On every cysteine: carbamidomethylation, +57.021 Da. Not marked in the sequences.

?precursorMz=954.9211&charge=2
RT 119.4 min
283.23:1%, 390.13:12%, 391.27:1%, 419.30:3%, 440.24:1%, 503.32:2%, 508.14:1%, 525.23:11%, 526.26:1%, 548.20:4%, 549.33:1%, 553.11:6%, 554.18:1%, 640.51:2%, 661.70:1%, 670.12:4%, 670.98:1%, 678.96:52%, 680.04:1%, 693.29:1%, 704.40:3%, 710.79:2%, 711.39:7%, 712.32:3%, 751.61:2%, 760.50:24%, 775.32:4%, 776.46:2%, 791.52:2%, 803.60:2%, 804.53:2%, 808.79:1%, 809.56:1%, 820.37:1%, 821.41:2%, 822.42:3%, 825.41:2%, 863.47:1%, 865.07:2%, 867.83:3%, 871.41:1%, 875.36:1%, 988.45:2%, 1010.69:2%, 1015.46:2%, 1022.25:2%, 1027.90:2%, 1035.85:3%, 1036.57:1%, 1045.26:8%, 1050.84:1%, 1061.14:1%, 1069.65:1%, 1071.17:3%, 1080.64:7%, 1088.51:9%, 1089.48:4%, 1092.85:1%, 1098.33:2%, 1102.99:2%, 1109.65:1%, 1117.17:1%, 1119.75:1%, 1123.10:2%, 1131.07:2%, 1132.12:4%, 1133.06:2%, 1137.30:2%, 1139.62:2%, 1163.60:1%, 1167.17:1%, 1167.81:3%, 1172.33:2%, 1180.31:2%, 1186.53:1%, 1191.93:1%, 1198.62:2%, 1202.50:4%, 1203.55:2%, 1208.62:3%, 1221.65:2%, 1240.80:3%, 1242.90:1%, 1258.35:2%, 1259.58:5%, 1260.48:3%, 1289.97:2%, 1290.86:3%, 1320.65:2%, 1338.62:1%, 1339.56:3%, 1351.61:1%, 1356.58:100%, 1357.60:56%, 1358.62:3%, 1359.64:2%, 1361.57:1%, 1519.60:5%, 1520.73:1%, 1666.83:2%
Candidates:
* IEFYPGNFTEYEEDR: high
Formula: C87H117N19O30
Theoretical neutral mass: 1907.8214 Da
Mass error: +3.3 ppm
Explained intensity: 67%
Backbone bonds with an ion: 8 of 14
Taxon: Bdellovibrio bacteriovorus
Neutral mass: 1907.828 Da
Fragment matches:
- 390.13: b3
- 391.27: b3 13C
- 419.30: y3
- 525.23: a4
- 548.20: y4
- 549.33: y4 13C
- 678.96: y11²⁺
- 711.39: y5
- 712.32: y5 13C
- 760.50: y12²⁺
- 821.41: b7
- 822.42: y6-H2O
- 1088.51: y8
- 1089.48: y8 13C
- 1202.50: y9
- 1203.55: y9 13C
- 1259.58: y10
- 1260.48: y10 13C
- 1339.56: y11-NH3
- 1356.58: y11
- 1357.60: y11 13C
- 1519.60: y12
- 1520.73: y12 13C

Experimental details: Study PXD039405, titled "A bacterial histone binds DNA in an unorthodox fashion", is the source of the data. Sample details: organism: Bdellovibrio bacteriovorus; material: cells; extract: sucrose gradient top fraction (soluble cytosolic proteins); method: LTQ Orbitrap Velos, CID, 120 min stepped gradient. Enzyme: trypsin. Fragmentation by CID. MS2 resolution: low (0.5 m/z tolerance).